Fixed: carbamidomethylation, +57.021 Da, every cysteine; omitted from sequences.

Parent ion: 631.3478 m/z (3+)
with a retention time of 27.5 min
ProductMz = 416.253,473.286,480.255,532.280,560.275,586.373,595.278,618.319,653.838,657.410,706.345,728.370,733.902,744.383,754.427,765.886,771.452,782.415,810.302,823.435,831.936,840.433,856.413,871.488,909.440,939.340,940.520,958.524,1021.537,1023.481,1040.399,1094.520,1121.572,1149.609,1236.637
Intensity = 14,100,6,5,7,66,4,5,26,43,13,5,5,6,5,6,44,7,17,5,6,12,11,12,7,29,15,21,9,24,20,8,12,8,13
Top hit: VLVDKTSGASYNALGLAGR
Match confidence: 99%
Alternatives: none
Molecular formula: C82H138N24O27 | Calculated monoisotopic mass: 1891.0163 Da | Share of listed intensity explained: 67% | Bonds covered: 9 of 18 | Precursor neutral mass: 1891.022 Da
Fragment assignments:
ion	m/z
y(5)	473.286
y(6)	586.373
y(8)	771.452
y(7)	657.410
b(13) 2+	653.838
b(10)	958.524
b(10)-H2O	940.520
y(13)	1236.637
b(11)	1121.572
b(9)	871.488
y(17) 2+	840.433
y(10)	1021.537
y(12)	1149.609
y(17)-NH3 2+	831.936
y(8)-NH3	754.427
b(12) 2+	618.319

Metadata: Organism of origin: Arabidopsis thaliana. Digestion: trypsin. For these measurements the instrument was Q Exactive.